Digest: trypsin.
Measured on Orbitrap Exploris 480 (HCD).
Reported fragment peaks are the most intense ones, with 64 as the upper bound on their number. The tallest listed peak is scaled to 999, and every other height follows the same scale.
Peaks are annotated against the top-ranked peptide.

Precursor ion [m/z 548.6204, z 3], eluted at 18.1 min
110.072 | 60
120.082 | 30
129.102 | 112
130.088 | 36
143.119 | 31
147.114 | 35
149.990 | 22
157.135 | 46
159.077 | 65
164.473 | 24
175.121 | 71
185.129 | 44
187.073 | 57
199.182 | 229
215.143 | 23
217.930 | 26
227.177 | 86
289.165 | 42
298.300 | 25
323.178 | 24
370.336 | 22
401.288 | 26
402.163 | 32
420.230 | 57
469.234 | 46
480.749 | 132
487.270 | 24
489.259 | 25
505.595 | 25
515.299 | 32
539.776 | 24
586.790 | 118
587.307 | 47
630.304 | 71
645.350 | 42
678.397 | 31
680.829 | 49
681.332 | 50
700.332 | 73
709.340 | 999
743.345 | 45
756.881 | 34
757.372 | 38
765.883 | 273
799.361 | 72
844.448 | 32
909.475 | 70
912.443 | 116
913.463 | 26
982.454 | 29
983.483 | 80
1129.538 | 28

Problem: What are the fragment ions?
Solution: 175.121 y(1) +R, 289.165 y(2) +N, 645.350 y(5) +RAE, 323.178 y(5)^2, 480.749 y(8)^2 +SID, 586.790 y(10)^2 +PD, 630.304 y(11)^2 +S, 680.829 y(12)^2 +T, 709.340 y(13)^2 +G, 765.883 y(14)^2 +L, 227.177 b(2) +IL, 743.345 y(6)-17, 700.332 y(13)-18^2, 756.881 y(14)-18^2, 757.372 y(14)-17^2, 199.182 a(2), 159.077 internal-GT, 681.332 y(12)^2 isotope

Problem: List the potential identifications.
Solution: ILGTSPDSIDRAENR (prob. 0.99)

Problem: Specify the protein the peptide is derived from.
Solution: Carbamoyl phosphate synthase large chain (carB, A0A4P6HKI8, Solidesulfovibrio carbinolicus), residues 665 to 679.

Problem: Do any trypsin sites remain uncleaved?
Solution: Cleavage did not occur after R11; the total is 1.

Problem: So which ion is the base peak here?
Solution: The identity of the m/z 709.340 peak is y(13)^2: the last 13 residues (GTSPDSIDRAENR), charge 2+.